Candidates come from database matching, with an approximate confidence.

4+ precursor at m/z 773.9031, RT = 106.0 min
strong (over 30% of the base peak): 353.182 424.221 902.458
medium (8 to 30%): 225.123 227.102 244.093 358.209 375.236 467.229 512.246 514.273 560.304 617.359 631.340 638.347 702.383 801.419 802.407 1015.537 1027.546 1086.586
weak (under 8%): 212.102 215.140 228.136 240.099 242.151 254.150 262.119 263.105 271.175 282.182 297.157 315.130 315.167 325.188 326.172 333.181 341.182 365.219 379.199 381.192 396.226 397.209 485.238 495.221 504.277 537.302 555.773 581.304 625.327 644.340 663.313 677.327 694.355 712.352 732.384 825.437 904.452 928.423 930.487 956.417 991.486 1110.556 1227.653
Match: GEGAGIDVTGAVTLPGVSGNISLPEVAAGGLEGK
Confidence in the match: very likely
Mods: none
Calculated mass: 3091.6037 Da
Precursor mass error: -6.6 ppm
Bonds covered: 11 of 33
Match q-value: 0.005
Ion assignments: int GAV = 228.136; int AGI = 242.151; b3 = 244.093; int PGV = 254.150; b4 = 315.130; y3-H2O = 315.167; int PEV = 326.172; y3 = 333.181; int PGVS = 341.182; int PEVA = 397.209; b6-H2O = 467.229; b6 = 485.238; int PGVSGN = 512.246; y11++ = 514.273; y6 = 560.304; y7 = 631.340; y8 = 702.383; b11 = 928.423; y10 = 930.487; y11 = 1027.546; b13-H2O = 1110.556; y13 = 1227.653

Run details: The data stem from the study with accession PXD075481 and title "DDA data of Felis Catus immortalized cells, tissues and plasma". The biological material was derived from Felis catus. Recorded for this sample: material: brain tissue; health: healthy. Digest: trypsin. Recorded with HCD fragmentation (instrument: Q Exactive HF).